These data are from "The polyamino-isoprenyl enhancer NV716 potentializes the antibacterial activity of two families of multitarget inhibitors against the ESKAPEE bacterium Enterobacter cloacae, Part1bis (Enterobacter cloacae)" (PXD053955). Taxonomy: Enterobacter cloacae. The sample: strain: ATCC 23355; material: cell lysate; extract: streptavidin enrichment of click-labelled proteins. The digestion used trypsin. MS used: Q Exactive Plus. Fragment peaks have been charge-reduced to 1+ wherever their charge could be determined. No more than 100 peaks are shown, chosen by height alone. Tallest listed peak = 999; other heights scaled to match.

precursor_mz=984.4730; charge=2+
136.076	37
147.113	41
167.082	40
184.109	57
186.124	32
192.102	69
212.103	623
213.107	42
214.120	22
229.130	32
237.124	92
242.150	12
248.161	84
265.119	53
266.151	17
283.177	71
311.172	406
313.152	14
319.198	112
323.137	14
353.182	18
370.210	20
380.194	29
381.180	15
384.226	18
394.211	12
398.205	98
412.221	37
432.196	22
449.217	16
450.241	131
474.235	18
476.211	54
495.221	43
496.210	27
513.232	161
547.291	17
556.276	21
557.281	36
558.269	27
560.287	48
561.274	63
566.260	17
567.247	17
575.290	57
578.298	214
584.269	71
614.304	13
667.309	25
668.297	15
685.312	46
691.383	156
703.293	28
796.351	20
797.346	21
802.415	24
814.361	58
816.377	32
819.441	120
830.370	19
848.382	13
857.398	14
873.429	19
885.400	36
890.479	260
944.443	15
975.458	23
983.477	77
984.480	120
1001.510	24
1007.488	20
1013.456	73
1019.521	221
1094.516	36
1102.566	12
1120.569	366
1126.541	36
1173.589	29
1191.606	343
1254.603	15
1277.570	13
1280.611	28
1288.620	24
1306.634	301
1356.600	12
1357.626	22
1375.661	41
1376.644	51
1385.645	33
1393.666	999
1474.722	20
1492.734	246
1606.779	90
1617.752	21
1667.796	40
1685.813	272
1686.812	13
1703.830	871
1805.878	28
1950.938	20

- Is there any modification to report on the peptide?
  No reportable modification.

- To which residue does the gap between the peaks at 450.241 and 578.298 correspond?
  The match is glutamine (Q): gap 128.057, residue mass 128.059.

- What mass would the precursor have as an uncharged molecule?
  That works out to 1966.931 Da: (m/z − 1.00728) × 2.

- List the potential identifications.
  YTPNVSDATEAQIQMATK
Reliability: secure

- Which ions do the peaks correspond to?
  y13 = 1393.666 | y16 = 1703.830 | int(PN) = 212.103 | int(PNV) = 311.172 | y10 = 1120.569 | y11 = 1191.606 | y12 = 1306.634 | y16-H2O = 1685.813 | y8 = 890.479 | y14 = 1492.734 | y9 = 1019.521 | y5 = 578.298 | int(PNVSD) = 513.232 | y6 = 691.383 | y4 = 450.241 | precursor 2+ = 984.480 | y7 = 819.441 | y3 = 319.198 | int(PNVS) = 398.205 | a2 = 237.124 | y15 = 1606.779 | y2 = 248.161 | int(PNVSDA) = 584.269 | y5-NH3 = 561.274 | int(PN-CO) = 184.109 | b4 = 476.211 | b2 = 265.119 | y13-NH3 = 1376.644 | y5-H2O = 560.287 | int(PN) iso1 = 213.107 | y13-H2O = 1375.661 | y1 = 147.113 | imm. Y = 136.076 | int(TPNV) = 412.221 | int(NV-CO) = 186.124 | y11-H2O = 1173.589 | y7-NH3 = 802.415 | y12-H2O = 1288.620 | y9-H2O = 1001.510 | int(NV) = 214.120 | y14-H2O = 1474.722 | int(QIQ) = 370.210 | b8-H2O = 830.370 | int(TPN) = 313.152 | b12 = 1277.570 | y16-H2O iso1 = 1686.812 | b8 = 848.382 | y10-H2O = 1102.566 | int(QI) = 242.150

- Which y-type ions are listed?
  y1, y2, y3, y4, y5, y6, y7, y8, y9, y10, y11, y12, y13, y14, y15 and y16.

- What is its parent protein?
  Cytochrome bd-I ubiquinol oxidase subunit CydA (DN595_08090, A0AB37VKG4), residues 360 to 377; the same sequence is also encoded elsewhere (other genes: 6).